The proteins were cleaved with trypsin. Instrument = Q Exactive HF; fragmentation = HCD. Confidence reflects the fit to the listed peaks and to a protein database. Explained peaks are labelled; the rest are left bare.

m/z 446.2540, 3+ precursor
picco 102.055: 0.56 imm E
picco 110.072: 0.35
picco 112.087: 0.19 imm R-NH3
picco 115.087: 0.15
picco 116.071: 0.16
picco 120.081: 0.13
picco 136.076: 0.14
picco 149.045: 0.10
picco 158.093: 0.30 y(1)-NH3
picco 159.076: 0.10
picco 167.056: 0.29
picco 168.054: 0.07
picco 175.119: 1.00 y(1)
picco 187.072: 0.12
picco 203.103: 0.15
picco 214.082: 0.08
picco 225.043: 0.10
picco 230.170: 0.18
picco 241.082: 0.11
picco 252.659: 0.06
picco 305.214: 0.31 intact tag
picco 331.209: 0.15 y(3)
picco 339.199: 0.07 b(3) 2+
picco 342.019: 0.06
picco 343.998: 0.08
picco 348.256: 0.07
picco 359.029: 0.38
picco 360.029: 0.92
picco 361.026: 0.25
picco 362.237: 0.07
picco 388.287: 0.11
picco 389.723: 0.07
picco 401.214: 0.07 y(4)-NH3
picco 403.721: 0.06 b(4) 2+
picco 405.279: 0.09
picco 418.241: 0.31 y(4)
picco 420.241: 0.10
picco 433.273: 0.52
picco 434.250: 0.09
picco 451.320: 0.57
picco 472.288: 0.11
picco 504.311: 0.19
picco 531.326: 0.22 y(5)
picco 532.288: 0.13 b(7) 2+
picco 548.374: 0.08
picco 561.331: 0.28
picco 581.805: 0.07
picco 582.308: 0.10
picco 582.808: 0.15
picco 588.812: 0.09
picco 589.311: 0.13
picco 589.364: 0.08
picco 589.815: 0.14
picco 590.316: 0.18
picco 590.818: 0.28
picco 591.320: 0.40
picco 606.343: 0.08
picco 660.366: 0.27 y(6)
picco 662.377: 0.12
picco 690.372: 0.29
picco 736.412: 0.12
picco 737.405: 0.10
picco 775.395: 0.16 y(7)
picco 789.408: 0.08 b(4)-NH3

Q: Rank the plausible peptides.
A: [TMTpro]-TRDEISGVR
How sure: almost certain, 99%
Lower-ranked matches: none

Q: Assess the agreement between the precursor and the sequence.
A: With a calculated m/z of 446.2550, the error comes to -2.2 ppm.